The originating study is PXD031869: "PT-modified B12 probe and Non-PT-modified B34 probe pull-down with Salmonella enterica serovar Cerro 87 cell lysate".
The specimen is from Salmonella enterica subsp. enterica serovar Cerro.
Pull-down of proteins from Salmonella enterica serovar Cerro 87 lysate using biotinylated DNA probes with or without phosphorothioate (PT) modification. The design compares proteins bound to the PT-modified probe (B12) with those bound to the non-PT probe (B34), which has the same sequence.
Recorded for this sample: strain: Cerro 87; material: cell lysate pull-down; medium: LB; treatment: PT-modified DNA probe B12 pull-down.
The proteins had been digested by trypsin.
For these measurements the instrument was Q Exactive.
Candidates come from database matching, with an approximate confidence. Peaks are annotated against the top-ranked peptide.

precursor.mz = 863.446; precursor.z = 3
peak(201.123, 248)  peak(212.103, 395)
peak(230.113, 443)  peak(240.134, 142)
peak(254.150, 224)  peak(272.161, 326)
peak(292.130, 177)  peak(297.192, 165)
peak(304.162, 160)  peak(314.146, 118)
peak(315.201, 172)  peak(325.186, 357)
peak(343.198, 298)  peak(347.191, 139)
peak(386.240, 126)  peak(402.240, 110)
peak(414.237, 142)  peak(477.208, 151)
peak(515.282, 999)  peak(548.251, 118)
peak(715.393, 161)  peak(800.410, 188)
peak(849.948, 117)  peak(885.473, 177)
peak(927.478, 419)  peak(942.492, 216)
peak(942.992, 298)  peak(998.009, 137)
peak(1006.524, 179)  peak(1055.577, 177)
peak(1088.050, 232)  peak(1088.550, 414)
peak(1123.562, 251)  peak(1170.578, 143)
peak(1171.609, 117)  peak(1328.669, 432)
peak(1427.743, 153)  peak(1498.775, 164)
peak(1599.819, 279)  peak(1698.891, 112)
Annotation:
347.19  y3
515.28  y5
715.39  y7
927.48  y9
1055.58  y10
1328.67  y13
1427.74  y14
1498.78  y15
1599.82  y16
800.41  y16^2+
1698.89  y17
849.95  y17^2+
885.47  y18^2+
942.49  y19^2+
1006.52  y20^2+
1088.05  y21^2+
1123.56  y22^2+
230.11  b3
343.20  b4
414.24  b5
998.01  y20-NH3^2+
1171.61  y23-NH3^2+
212.10  b3-H2O
325.19  b4-H2O
315.20  a4
386.24  a5
201.12  int. SL
240.13  int. PAA
254.15  int. ASL-H2O
272.16  int. ASL
292.13  int. YQ
314.15  int. QNA
477.21  int. AYQN
942.99  y19^2+ 13C
1088.55  y21^2+ 13C
Best match: AASLAYQNAVTAVSADKPDSIPAAEK (99%)
Formula: C112H182N30O40; Intensity explained: 93%; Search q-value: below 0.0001; Protein: Ancillary SecYEG translocon subunit (A6E75_03945, A0A2T9QCS3); Location: 52-77; Protein's organism: Salmonella enterica; Order not fixed by the main ion series: A1-S3, S14-D16, P18-D19, S20-I21, P22-A23, A24-K26